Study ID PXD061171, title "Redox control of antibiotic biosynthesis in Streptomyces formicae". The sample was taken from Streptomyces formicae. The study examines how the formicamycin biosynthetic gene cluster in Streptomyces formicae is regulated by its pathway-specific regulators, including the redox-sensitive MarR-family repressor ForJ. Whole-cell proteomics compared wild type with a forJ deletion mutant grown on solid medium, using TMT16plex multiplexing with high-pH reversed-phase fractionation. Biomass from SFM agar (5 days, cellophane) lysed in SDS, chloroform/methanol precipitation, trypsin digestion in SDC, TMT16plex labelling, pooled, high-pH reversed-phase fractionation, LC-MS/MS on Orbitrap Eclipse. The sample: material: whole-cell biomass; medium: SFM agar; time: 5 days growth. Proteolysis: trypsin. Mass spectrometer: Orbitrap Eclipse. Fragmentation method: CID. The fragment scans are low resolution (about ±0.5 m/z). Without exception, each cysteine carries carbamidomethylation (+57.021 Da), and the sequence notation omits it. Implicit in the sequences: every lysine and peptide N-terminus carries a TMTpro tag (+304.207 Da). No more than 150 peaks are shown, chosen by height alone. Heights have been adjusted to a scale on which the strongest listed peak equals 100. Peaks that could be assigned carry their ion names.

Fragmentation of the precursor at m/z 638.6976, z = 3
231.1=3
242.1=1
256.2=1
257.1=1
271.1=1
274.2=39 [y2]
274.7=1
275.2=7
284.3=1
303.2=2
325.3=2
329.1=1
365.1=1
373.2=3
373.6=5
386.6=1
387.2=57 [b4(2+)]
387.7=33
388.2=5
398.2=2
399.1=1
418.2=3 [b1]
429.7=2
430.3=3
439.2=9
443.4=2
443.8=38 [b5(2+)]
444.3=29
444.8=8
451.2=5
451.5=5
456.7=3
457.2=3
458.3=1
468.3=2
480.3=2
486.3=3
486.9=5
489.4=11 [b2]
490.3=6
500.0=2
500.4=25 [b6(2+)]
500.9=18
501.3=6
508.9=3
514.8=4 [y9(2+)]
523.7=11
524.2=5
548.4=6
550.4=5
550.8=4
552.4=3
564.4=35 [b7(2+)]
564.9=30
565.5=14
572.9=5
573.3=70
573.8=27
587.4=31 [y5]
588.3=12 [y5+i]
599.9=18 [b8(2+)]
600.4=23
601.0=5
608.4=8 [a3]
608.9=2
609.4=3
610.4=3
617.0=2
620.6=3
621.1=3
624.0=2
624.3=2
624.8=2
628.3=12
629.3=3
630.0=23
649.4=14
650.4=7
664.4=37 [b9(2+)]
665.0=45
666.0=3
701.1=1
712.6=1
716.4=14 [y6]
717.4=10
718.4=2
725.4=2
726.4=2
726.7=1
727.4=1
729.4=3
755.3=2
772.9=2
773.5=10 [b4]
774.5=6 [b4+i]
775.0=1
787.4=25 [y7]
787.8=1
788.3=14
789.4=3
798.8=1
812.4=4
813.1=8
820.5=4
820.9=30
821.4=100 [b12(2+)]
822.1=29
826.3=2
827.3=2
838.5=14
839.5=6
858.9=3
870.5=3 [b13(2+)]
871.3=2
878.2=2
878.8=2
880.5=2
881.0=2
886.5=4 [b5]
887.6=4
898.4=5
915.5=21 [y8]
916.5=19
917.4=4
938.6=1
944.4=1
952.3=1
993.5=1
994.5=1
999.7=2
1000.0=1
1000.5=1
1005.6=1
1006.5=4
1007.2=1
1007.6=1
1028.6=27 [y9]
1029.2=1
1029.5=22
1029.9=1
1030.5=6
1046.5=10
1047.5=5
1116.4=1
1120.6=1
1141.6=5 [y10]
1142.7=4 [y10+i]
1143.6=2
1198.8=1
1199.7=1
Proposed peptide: IAFHILQAEPTDVR
Estimated confidence: almost certain, 99%
Chemical formula: C81[13C]7H141N21[15N]2O24
Share of listed intensity explained: 41%
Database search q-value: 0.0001
From protein: Recombination protein RecR (recR, A0A291QCF3)
Species: Streptomyces formicae